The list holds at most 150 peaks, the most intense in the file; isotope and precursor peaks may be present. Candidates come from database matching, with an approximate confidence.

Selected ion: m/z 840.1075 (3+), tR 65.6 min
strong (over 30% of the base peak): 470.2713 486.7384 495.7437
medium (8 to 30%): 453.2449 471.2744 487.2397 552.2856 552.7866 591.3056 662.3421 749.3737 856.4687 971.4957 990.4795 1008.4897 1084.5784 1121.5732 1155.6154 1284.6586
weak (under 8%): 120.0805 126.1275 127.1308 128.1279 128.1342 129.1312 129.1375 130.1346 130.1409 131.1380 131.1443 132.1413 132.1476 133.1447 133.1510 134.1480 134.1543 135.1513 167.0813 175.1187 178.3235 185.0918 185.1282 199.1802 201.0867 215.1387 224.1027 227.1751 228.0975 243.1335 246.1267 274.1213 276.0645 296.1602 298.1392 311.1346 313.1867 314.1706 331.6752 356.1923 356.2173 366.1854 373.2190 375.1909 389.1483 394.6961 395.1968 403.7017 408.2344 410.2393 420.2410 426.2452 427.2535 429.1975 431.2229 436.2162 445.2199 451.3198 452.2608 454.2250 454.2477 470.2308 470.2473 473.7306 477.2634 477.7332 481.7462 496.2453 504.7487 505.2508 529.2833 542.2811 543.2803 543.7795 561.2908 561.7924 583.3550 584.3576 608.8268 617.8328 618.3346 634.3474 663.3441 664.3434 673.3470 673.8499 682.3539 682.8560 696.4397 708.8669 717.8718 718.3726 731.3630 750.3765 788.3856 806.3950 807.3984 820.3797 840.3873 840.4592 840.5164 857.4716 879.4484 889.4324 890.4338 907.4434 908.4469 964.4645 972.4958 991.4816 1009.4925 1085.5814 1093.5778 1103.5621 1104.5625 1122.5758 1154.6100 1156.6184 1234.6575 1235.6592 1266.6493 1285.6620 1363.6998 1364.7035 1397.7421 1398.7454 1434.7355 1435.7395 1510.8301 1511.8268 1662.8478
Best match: (tmtpro)-DGNASGTTLLEALDC(cam)ILPPTR
Estimated confidence: 0.99
Not ruled out: none
Mods: a TMTpro tag on the N-terminus and carbamidomethylation on C15
Molecular formula: C101[13C]7H181N27[15N]2O37S
Calculated mass: 2517.3069 Da
Error: -2.5 ppm
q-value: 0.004
Observed mass: 2517.301 Da
What each peak is: 175.1187 = y1, 373.2190 = y3, 470.2713 = y4, 583.3550 = y5, 696.4397 = y6, 856.4687 = y7, 971.4957 = y8, 1084.5784 = y9, 1155.6154 = y10, 1284.6586 = y11, 1397.7421 = y12, 1510.8301 = y13, 420.2410 = b1, 477.2634 = b2, 591.3056 = b3, 662.3421 = b4, 749.3737 = b5, 806.3950 = b6, 907.4434 = b7, 1008.4897 = b8, 1121.5732 = b9, 1234.6575 = b10, 1363.6998 = b11, 1434.7355 = b12, 1662.8478 = b14, 356.1923 = y3-NH3, 452.2608 = y4-H2O, 453.2449 = y4-NH3, 477.7332 = y8-NH3^2+, 1266.6493 = y11-H2O, 731.3630 = b5-H2O, 788.3856 = b6-H2O, 889.4324 = b7-H2O, 990.4795 = b8-H2O, 1103.5621 = b9-H2O, 634.3474 = a4, 879.4484 = a7, 1093.5778 = a9, 185.1282 = int(AL), 199.1802 = int(LL-CO), 201.0867 = int(EA), 215.1387 = int(TL), 227.1751 = int(LL), 243.1335 = int(LE), 246.1267 = int(C(cam)I-CO), 274.1213 = int(C(cam)I), 276.0645 = int(DC(cam)), 296.1602 = int(PPT), 314.1706 = int(LEA), 356.2173 = int(LLE), 389.1483 = int(LDC(cam)), 427.2535 = int(LLEA), 429.1975 = int(EALD), 126.1275 = tag reporter, 127.1308 = tag reporter, 128.1279 = tag reporter, 128.1342 = tag reporter, 129.1312 = tag reporter, 129.1375 = tag reporter, 130.1346 = tag reporter, 130.1409 = tag reporter, 131.1380 = tag reporter, 131.1443 = tag reporter, 132.1413 = tag reporter, 132.1476 = tag reporter, 133.1447 = tag reporter, 133.1510 = tag reporter, 134.1480 = tag reporter, 134.1543 = tag reporter, 135.1513 = tag reporter, 454.2477 = y4-NH3 isotope, 471.2744 = y4 isotope, 584.3576 = y5 isotope, 663.3441 = b4 isotope, 664.3434 = b4 2nd isotope, 750.3765 = b5 isotope, 807.3984 = b6 isotope, 857.4716 = y7 isotope, 890.4338 = b7-H2O isotope, 908.4469 = b7 isotope, 972.4958 = y8 isotope, 991.4816 = b8-H2O isotope, 1009.4925 = b8 isotope, 1085.5814 = y9 isotope, 1104.5625 = b9-H2O isotope, 1122.5758 = b9 isotope, 1156.6184 = y10 isotope, 1235.6592 = b10 isotope, 1285.6620 = y11 isotope, 1364.7035 = b11 isotope, 1398.7454 = y12 isotope, 1435.7395 = b12 isotope, 1511.8268 = y13 isotope

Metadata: The sample originates from Homo sapiens. The study tests whether the multi-kinase inhibitor Regorafenib acts through DHODH inhibition in neuroblastoma. Proteomes of SK-N-BE(2)C cells treated with Regorafenib or DMSO were compared with DHODH shRNA knockdown and LacZ control cells, three biological replicates each. All samples were multiplexed in one TMTpro 18-plex set and fractionated. Enzyme used for proteolysis: trypsin. Acquisition details: instrument Orbitrap Fusion Lumos, fragmentation HCD.